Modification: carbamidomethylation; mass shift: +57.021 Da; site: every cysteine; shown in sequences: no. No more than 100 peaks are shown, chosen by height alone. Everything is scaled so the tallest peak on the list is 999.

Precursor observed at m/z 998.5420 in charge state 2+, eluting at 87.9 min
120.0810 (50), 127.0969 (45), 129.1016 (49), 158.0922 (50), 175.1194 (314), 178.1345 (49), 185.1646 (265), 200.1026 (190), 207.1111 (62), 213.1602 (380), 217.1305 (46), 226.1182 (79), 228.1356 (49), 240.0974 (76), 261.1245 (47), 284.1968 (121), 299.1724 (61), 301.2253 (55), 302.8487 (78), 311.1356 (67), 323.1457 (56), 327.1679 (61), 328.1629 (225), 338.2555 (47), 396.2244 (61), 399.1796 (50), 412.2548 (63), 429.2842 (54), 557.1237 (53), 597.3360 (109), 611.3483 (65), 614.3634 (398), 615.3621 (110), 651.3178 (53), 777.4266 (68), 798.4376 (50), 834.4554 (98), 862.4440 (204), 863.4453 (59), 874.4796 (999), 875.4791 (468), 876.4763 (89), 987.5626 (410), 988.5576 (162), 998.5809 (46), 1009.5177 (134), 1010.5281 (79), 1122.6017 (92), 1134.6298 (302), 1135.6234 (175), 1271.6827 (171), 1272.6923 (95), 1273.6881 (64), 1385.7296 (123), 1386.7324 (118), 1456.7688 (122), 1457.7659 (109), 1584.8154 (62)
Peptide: LVAQQANHFLPYPQTLR
P(correct): 0.99
PTMs: none
Molecular formula: C92H142N26O24
Theoretical neutral mass: 1995.0690 Da
Mass error: +0.2 ppm
Matched intensity: 88%
Bond coverage: 12 of 16
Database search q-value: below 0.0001
Protein match: Anhydro-N-acetylmuramic acid kinase (anmK, B4EWL8)
Species: Proteus mirabilis
Observed mass: 1995.069 Da
Peak assignments:
m/z 120.0810: F immonium
m/z 158.0922: y1-NH3
m/z 175.1194: y1
m/z 185.1646: a2
m/z 200.1026: AQ internal
m/z 213.1602: b2
m/z 226.1182: PQ internal
m/z 261.1245: PY internal
m/z 284.1968: b3
m/z 299.1724: VAQ internal
m/z 323.1457: ANH internal
m/z 327.1679: PQT internal
m/z 328.1629: AQQ internal
m/z 399.1796: NHF internal
m/z 412.2548: b4
m/z 597.3360: y5-NH3
m/z 611.3483: b6
m/z 614.3634: y5
m/z 615.3621: y5 isotope
m/z 777.4266: y6
m/z 834.4554: a8
m/z 862.4440: b8
m/z 863.4453: b8 isotope
m/z 874.4796: y7
m/z 875.4791: y7 isotope
m/z 876.4763: y7 2nd isotope
m/z 987.5626: y8
m/z 988.5576: y8 isotope
m/z 1009.5177: b9
m/z 1010.5281: b9 isotope
m/z 1122.6017: b10
m/z 1134.6298: y9
m/z 1135.6234: y9 isotope
m/z 1271.6827: y10
m/z 1272.6923: y10 isotope
m/z 1273.6881: y10 2nd isotope
m/z 1385.7296: y11
m/z 1386.7324: y11 isotope
m/z 1456.7688: y12
m/z 1457.7659: y12 isotope
m/z 1584.8154: y13

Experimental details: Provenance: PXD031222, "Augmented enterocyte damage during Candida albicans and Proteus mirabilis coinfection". The study's record names Candida albicans and Proteus mirabilis HI4320. Experimental condition: strain: HI4320; medium: KBM cell culture medium; treatment: none (unconditioned medium); time: 5 h. The protein sample was treated with trypsin for digestion. Analysis was carried out on Q Exactive HF.